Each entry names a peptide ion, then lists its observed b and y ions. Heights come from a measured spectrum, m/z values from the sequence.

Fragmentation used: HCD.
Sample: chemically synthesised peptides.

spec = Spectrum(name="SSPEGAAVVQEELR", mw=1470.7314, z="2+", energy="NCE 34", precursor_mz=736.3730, mz=np.array([175.07, 175.12, 288.20, 417.25, 529.23, 546.29, 600.26, 649.34, 674.35, 699.33, 773.42, 872.48, 943.52, 1014.56, 1071.58, 1200.62, 1297.67]), RelativeIntensity=np.array([4, 35, 22, 7, 4, 13, 3, 13, 30, 2, 64, 53, 69, 19, 100, 38, 13]), ann=["b2", "y1", "y2", "y3", "b6", "y4", "b7", "y12++", "y5", "b8", "y6", "y7", "y8", "y9", "y10", "y11", "y12"])

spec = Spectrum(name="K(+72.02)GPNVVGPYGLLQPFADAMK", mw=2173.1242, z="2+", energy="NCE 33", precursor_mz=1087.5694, mz=np.array([147.11, 258.14, 349.19, 464.22, 469.24, 568.31, 667.38, 682.32, 779.38, 907.43, 1020.52, 1190.62, 1450.74, 1507.76, 1606.83]), RelativeIntensity=np.array([22, 15, 13, 15, 39, 38, 18, 11, 100, 11, 16, 16, 30, 39, 28]), ann=["y1", "b2", "y3", "y4", "b4", "b5", "b6", "y6", "y7", "y8", "y9", "y11", "y13", "y14", "y15"])

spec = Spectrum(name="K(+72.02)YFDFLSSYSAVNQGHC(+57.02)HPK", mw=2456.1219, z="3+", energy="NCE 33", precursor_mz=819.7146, mz=np.array([147.11, 244.17, 364.19, 381.22, 511.26, 626.28, 735.34, 773.35]), RelativeIntensity=np.array([64, 100, 65, 18, 47, 18, 21, 17]), ann=["y1", "y2", "b2", "y3", "b3", "b4", "y6", "b5"])

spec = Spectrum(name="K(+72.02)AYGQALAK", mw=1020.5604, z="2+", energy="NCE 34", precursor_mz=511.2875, mz=np.array([147.11, 218.15, 272.16, 310.66, 331.23, 346.17, 375.71, 402.27, 435.22, 438.23, 530.33, 587.35, 620.30, 691.34, 750.41, 804.43, 821.45]), RelativeIntensity=np.array([19, 22, 30, 1, 13, 1, 1, 15, 17, 2, 4, 36, 5, 8, 100, 3, 53]), ann=["y1", "y2", "b2", "b5++", "y3", "b6++", "y7++", "y4", "b3", "b8++", "y5", "y6", "b5", "b6", "y7", "b7", "y8"])

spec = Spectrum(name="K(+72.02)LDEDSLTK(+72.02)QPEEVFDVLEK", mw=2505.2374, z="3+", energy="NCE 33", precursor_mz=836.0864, mz=np.array([147.11, 276.16, 302.17, 314.21, 389.24, 429.23, 488.31, 558.28, 602.81, 673.30, 750.40, 760.34, 873.42, 978.51, 1107.56, 1204.61]), RelativeIntensity=np.array([29, 9, 19, 23, 16, 13, 13, 14, 30, 26, 29, 15, 16, 19, 14, 100]), ann=["y1", "y2", "y5++", "b2", "y3", "b3", "y4", "b4", "y10++", "b5", "y6", "b6", "b7", "y8", "y9", "y10"])

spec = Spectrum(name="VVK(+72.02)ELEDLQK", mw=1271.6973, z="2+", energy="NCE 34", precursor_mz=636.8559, mz=np.array([147.11, 199.14, 275.17, 373.21, 388.26, 399.26, 503.28, 528.30, 537.79, 587.32, 632.33, 745.41, 874.45, 885.46, 1074.57, 1173.64]), RelativeIntensity=np.array([40, 31, 17, 49, 22, 22, 24, 6, 20, 4, 25, 58, 61, 3, 100, 7]), ann=["y1", "b2", "y2", "y6++", "y3", "b3", "y4", "b4", "y8++", "y9++", "y5", "y6", "y7", "b7", "y8", "y9"])

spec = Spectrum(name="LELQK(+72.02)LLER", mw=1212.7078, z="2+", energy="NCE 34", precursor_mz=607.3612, mz=np.array([175.12, 243.13, 304.16, 356.22, 365.73, 417.25, 429.76, 484.28, 486.30, 530.33, 684.39, 730.45, 797.48, 858.50, 971.59, 1100.63]), RelativeIntensity=np.array([26, 73, 21, 6, 2, 29, 4, 3, 6, 45, 5, 74, 1, 63, 100, 25]), ann=["y1", "b2", "y2", "b3", "y5++", "y3", "y6++", "b4", "y7++", "y4", "b5", "y5", "b6", "y6", "y7", "y8"])

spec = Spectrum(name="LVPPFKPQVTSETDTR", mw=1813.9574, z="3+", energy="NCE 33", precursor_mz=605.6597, mz=np.array([175.12, 213.16, 276.17, 492.24, 567.28, 621.28, 631.32, 704.86, 708.32, 753.38, 801.91, 809.36, 908.43, 1036.49, 1133.54]), RelativeIntensity=np.array([33, 13, 100, 9, 14, 10, 19, 11, 29, 50, 57, 40, 13, 4, 78]), ann=["y1", "b2", "y2", "y4", "y10++", "y5", "y11++", "y12++", "y6", "y13++", "y14++", "y7", "y8", "y9", "y10"])

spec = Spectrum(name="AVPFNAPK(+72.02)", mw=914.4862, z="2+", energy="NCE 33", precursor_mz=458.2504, mz=np.array([171.11, 219.13, 268.17, 316.19, 387.22, 600.31, 745.39]), RelativeIntensity=np.array([12, 30, 1, 100, 9, 1, 3]), ann=["b2", "y1", "b3", "y2", "y3", "b6", "y6"])

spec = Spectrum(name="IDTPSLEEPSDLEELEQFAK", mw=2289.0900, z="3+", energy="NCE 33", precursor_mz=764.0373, mz=np.array([147.11, 183.11, 218.15, 229.12, 330.17, 365.22, 427.22, 493.28, 622.32, 627.33, 703.35, 735.40, 756.38, 864.45, 885.42, 993.49, 1106.57, 1184.53, 1221.60, 1308.63, 1405.68]), RelativeIntensity=np.array([69, 20, 39, 70, 25, 54, 34, 53, 93, 14, 29, 72, 30, 100, 47, 98, 36, 17, 29, 21, 20]), ann=["y1", "y3++", "y2", "b2", "b3", "y3", "b4", "y4", "y5", "b6", "y12++", "y6", "b7", "y7", "b8", "y8", "y9", "b11", "y10", "y11", "y12"])

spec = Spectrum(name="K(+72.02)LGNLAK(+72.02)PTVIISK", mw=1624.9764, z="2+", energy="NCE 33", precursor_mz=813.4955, mz=np.array([147.11, 314.21, 371.23, 485.27, 598.36, 669.39, 713.44, 869.51, 1279.76, 1425.87]), RelativeIntensity=np.array([37, 27, 4, 9, 5, 13, 100, 38, 7, 43]), ann=["y1", "b2", "b3", "b4", "b5", "b6", "y13++", "b7", "b11", "y13"])

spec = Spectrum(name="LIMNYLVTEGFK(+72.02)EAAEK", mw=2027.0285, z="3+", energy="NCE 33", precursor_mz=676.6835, mz=np.array([147.11, 227.18, 276.16, 347.19, 374.20, 418.23, 447.73, 472.26, 476.24, 547.27, 635.32, 747.39, 748.41, 847.47, 894.46, 951.48, 1080.52, 1181.57, 1280.64, 1281.65, 1393.72]), RelativeIntensity=np.array([48, 41, 14, 27, 6, 50, 12, 13, 5, 63, 57, 62, 26, 9, 33, 100, 33, 61, 21, 14, 7]), ann=["y1", "b2", "y2", "y3", "y6++", "y4", "y7++", "b4", "y8++", "y5", "b5", "y6", "b6", "b7", "y7", "y8", "y9", "y10", "y11", "b11", "y12"])

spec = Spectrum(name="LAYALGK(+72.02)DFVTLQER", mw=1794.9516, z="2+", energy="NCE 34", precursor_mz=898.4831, mz=np.array([175.12, 185.13, 304.16, 348.19, 419.23, 432.22, 532.31, 545.30, 646.35, 745.42, 806.42, 892.49, 1007.52, 1207.63, 1264.65, 1364.75, 1377.74, 1448.77, 1611.84]), RelativeIntensity=np.array([30, 17, 7, 35, 17, 12, 2, 9, 27, 13, 2, 35, 46, 23, 100, 19, 40, 17, 3]), ann=["y1", "b2", "y2", "b3", "b4", "y3", "b5", "y4", "y5", "y6", "y13++", "y7", "y8", "y9", "y10", "b12", "y11", "y12", "y13"])